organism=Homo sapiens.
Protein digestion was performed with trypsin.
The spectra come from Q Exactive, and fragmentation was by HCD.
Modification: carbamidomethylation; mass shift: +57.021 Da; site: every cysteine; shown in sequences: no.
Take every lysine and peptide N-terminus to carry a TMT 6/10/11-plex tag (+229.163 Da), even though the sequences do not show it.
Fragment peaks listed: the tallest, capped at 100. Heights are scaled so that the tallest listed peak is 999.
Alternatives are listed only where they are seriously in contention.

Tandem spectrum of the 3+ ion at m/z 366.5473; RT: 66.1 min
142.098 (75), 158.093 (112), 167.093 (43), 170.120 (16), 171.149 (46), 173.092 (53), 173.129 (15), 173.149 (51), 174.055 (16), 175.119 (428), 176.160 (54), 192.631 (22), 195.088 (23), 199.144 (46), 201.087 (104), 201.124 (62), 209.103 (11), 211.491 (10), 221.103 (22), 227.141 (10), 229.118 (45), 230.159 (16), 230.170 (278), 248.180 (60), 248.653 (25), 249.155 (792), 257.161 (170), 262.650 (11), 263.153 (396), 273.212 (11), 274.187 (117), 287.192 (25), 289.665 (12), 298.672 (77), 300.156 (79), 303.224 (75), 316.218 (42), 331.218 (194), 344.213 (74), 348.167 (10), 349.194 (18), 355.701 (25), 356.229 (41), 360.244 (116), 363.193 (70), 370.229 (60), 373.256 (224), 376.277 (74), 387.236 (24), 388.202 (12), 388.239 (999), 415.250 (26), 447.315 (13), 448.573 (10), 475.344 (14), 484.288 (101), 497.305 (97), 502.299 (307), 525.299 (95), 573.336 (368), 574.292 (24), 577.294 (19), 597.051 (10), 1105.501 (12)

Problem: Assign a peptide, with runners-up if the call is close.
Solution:
* TGHAEVVR	99%

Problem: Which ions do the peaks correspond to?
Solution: 158.093 (y1-NH3), 167.093 (int(GH-CO)), 171.149 (int(VV-CO)), 173.092 (int(AE-CO)), 175.119 (y1), 195.088 (int(GH)), 199.144 (int(VV)), 201.087 (int(AE)), 201.124 (int(EV-CO)), 209.103 (int(HA)), 229.118 (int(EV)), 230.170 (intact tag), 257.161 (y2-NH3), 263.153 (b3^2), 274.187 (y2), 289.665 (b4-H2O^2), 298.672 (b4^2), 300.156 (int(AEV)), 303.224 (a1), 331.218 (b1), 355.701 (y6^2), 356.229 (y3-NH3), 360.244 (a2), 363.193 (b5^2), 370.229 (b2-H2O), 373.256 (y3), 388.239 (b2), 484.288 (y4-H2O), 497.305 (a3), 502.299 (y4), 525.299 (b3), 573.336 (y5)